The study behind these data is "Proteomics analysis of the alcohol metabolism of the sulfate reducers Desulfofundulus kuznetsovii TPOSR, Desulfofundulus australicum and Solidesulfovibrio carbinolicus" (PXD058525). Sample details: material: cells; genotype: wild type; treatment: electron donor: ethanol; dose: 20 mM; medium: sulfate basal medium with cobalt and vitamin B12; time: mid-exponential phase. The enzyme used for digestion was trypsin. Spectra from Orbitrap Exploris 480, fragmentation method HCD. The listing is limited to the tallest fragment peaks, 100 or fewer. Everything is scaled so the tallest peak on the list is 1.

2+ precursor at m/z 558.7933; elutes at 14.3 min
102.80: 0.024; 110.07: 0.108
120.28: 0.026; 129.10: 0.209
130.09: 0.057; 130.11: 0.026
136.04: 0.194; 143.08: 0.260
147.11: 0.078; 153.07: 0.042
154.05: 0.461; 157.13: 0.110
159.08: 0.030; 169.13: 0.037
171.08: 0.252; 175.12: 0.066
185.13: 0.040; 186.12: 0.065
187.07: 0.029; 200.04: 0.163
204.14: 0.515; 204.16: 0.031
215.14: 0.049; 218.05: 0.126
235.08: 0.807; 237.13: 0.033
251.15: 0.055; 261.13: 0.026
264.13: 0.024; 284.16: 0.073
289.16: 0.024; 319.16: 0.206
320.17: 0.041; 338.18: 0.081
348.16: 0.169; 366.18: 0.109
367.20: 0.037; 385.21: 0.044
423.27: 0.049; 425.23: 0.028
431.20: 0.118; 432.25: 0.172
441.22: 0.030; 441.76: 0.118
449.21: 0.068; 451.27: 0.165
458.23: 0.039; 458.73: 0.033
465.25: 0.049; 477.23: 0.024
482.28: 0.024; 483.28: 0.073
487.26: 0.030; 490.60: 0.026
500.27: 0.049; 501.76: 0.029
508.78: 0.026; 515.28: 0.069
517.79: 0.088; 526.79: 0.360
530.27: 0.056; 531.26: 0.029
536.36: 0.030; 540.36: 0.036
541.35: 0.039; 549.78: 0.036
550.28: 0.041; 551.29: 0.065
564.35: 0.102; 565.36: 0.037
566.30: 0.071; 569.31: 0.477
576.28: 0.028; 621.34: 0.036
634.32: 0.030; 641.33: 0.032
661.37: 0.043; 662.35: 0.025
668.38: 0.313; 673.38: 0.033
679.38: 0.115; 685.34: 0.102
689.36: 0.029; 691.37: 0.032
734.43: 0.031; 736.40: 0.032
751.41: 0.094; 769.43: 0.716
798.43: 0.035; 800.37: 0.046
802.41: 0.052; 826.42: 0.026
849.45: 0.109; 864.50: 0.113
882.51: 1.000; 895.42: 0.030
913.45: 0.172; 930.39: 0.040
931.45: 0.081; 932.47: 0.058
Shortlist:
1. SM[Oxidation]LTVHIDGK	0.99
Modifications: oxidation on M2; Elemental formula: C47H81N13O16S; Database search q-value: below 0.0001; Protein match: NADH:ubiquinone oxidoreductase (C3Y92_00840, A0A4V0YQC9); Protein positions: 2-11; Stretches of unproven order: none
Peak annotations: 110.07 is H immonium; 129.10 is y1-H2O; 130.09 is y1-NH3; 130.11 is y1-H2O 13C; 147.11 is y1; 171.08 is b2-CH4SO; 186.12 is y2-H2O; 204.14 is y2; 215.14 is internal LT; 235.08 is b2; 237.13 is internal VH; 251.15 is internal HI; 284.16 is b3-CH4SO; 319.16 is y3; 320.17 is a3; 338.18 is internal TVH; 348.16 is b3; 366.18 is internal HID; 385.21 is y7²⁺; 431.20 is b4-H2O; 432.25 is y4; 441.76 is y8²⁺; 449.21 is b4; 451.27 is internal LTVH; 465.25 is internal VHID; 483.28 is y9-CH4SO²⁺; 515.28 is y9²⁺; 526.79 is precursor-CH4SO²⁺; 530.27 is b5-H2O; 549.78 is precursor-H2O²⁺; 550.28 is precursor-NH3²⁺; 551.29 is y5-H2O; 569.31 is y5; 621.34 is b6-CH4SO; 668.38 is y6; 685.34 is b6; 751.41 is y7-H2O; 769.43 is y7; 798.43 is b7; 849.45 is b8-CH4SO; 864.50 is y8-H2O; 882.51 is y8; 913.45 is b8